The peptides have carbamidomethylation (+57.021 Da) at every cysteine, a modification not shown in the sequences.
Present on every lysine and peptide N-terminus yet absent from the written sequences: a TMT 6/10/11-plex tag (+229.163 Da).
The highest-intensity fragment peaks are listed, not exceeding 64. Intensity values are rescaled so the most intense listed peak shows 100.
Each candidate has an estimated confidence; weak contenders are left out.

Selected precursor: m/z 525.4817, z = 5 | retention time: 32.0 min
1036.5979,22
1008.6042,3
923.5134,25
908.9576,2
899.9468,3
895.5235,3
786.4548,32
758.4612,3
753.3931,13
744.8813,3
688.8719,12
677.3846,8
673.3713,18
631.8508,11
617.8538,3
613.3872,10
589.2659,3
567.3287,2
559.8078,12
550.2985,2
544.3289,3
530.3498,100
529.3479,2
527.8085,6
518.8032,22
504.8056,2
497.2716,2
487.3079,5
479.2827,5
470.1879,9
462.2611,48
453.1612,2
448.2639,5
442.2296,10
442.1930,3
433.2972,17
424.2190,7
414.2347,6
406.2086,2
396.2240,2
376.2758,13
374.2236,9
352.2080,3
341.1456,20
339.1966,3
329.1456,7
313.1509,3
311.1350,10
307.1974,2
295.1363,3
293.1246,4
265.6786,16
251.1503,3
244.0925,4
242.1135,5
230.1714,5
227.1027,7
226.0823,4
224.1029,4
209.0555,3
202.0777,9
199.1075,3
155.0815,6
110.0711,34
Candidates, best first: {"SGIGEIHIPENEPGSSIM(ox)PGK": "99%"}
PTMs: oxidation on M18 | Formula: C108[13C]8H189N27[15N]2O37S | Explained intensity: 87% | Measured neutral mass: 2622.372 Da | Order not fixed by the main ion series: S1-G2, P13-I17
Labelled peaks:
- y3, 530.3498
- b7(2+), 462.2611
- imm. H, 110.0711
- b6, 786.4548
- b7, 923.5134
- b8, 1036.5979
- b8(2+), 518.8032
- PEN internal, 341.1456
- b5, 673.3713
- y2, 433.2972
- y3(2+), 265.6786
- y1, 376.2758
- b12(2+), 753.3931
- y9(2+), 559.8078
- b11(2+), 688.8719
- b10(2+), 631.8508
- y4-CH4SO, 613.3872
- PGSSI internal, 442.2296
- PENE internal, 470.1879
- b2, 374.2236
- y4, 677.3846
- PE internal, 227.1027
- PGSS internal, 329.1456
- y9-CH4SO(2+), 527.8085
- PG internal, 155.0815
- PGS internal, 242.1135
- tag ion, 230.1714
- b3, 487.3079
- PGS-H2O internal, 224.1029
- EN-H2O internal, 226.0823
- EN internal, 244.0925
- y4(2+), 339.1966
- b12-NH3(2+), 744.8813
- a6, 758.4612
- b4, 544.3289
- a7, 895.5235
- IH internal, 251.1503
- PGSSIM(ox) internal, 589.2659
- a8, 1008.6042
- PE-CO internal, 199.1075
- y4-CH4SO(2+), 307.1974
- b9(2+), 567.3287
- b16-NH3(2+), 908.9576

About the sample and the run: The sample comes from Chryseobacterium sp. P567. Conditions of this sample: strain: WX1; material: cells; time: 24 h; medium: doxycycline degradation medium. Enzyme used for proteolysis: trypsin. Instrument = Orbitrap Exploris 480; fragmentation = HCD.